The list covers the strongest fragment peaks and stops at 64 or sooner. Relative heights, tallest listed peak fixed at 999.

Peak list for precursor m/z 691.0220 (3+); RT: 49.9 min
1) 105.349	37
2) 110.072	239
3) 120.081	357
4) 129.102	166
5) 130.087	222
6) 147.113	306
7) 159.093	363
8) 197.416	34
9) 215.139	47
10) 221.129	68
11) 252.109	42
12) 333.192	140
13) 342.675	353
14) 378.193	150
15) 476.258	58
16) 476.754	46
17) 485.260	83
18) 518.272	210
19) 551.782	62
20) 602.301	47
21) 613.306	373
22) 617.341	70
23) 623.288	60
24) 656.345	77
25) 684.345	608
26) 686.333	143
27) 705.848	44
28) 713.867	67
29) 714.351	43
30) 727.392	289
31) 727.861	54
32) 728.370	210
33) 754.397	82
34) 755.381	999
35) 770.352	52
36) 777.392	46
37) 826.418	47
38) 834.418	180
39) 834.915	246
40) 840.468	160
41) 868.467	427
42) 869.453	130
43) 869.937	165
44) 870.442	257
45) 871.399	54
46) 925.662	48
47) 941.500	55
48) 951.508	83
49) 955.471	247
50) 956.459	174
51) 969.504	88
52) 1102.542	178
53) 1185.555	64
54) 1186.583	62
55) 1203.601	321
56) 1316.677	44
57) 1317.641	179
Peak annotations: 147.113 is y1 +K | 333.192 is y2 +W | 518.272 is y4 +NA | 617.341 is y5 +V | 754.397 is y6 +H | 955.471 is y8 +SN | 1102.542 is y9 +F | 551.782 is y9++ | 1316.677 is y11 +IT | 613.306 is b6 | 684.345 is b7 +A | 342.675 is b7++ | 755.381 is b8 +A | 378.193 is b8++ | 868.467 is b9 +I | 969.504 is b10 +T | 485.260 is b10++ | 1203.601 is b12 +FS | 1317.641 is b13 +N | 727.861 is b14++ +H | 777.392 is b15++ +V | 834.418 is b16++ +N | 869.937 is b17++ +A | 129.102 is y1-H2O | 130.087 is y1-NH3 | 951.508 is b10-H2O | 476.258 is b10-H2O++ | 1186.583 is b12-NH3 | 656.345 is a7 | 840.468 is a9 | 215.139 is IT internal | 252.109 is NH internal | 110.072 is immonium H | 120.081 is immonium F | 159.093 is immonium W | 834.915 is b16++ M+1 | 870.442 is b17++ M+1
Suggested sequence: RPTGSNAAITFSNHVNAWK (confidence 99%)
PTMs: none
Matched intensity: 82%
Bonds covered: 13 of 18
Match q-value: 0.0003
Neutral mass: 2070.044 Da

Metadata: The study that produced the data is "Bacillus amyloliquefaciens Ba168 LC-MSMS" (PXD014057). Origin (species): Bacillus amyloliquefaciens. Conditions of this sample: strain: Ba168 (CGMCC 6462); material: culture supernatant proteins; medium: inorganic nitrogen medium (glucose, ammonium sulfate); time: 72 h; extract: ammonium sulfate precipitate, tryptic digest. The enzyme used for digestion was trypsin. For these measurements the instrument was Q Exactive.